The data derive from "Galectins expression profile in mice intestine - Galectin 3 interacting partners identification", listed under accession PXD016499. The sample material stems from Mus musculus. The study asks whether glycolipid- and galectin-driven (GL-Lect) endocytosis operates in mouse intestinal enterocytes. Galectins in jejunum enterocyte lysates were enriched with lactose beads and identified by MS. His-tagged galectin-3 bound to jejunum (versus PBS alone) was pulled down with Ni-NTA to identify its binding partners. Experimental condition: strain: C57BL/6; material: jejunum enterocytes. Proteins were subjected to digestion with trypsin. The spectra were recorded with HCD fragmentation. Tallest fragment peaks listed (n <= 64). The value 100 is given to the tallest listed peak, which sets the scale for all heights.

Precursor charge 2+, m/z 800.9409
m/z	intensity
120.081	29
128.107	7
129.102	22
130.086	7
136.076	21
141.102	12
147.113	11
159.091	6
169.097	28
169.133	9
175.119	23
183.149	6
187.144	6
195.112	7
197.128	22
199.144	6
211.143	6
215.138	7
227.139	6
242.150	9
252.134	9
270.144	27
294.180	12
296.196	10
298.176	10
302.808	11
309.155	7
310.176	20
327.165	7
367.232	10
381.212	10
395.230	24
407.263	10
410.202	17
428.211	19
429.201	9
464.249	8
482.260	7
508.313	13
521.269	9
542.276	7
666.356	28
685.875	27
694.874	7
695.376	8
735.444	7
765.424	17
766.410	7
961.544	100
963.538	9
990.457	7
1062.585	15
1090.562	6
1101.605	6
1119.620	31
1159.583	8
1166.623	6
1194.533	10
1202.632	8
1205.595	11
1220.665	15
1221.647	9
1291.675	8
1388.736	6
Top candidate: (+27.99)-LAPATGTPVVGGLTYR (prob. 85%)
Molecular formula: C72H117N19O22
Calculated monoisotopic mass: 1599.8621 Da
Error: +3.2 ppm
Explained intensity: 62%
Bond coverage: 9 of 15
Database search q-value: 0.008
Source protein: Arginase-2, mitochondrial (Arg2, O08691)
Location: 259-274
Organism: Mus musculus
Measured neutral mass: 1599.867 Da
Order not fixed by the main ion series: L1-A2, P8-V9, G11-Y15
Peaks accounted for: y1 175.119 | y6 666.356 | y7 765.424 | y9 961.544 | y10 1062.585 | y11 1119.620 | y12 1220.665 | y14^2 694.874 | b3 310.176 | b4 381.212 | b5 482.260 | y11-H2O 1101.605 | y14-H2O^2 685.875 | b2-H2O 195.112 | b5-H2O 464.249 | b6-H2O 521.269 | internal-AP-CO 141.102 | internal-AP 169.097 | internal-PV-CO 169.133 | internal-LT-CO 187.144 | internal-PV 197.128 | internal-VV 199.144 | internal-LT 215.138 | internal-PAT-H2O 252.134 | internal-PAT 270.144 | internal-PVV 296.196 | internal-TPV 298.176 | internal-PATG 327.165 | internal-PATGT 428.211 | imm(Y) 136.076 | y14^2+i 695.376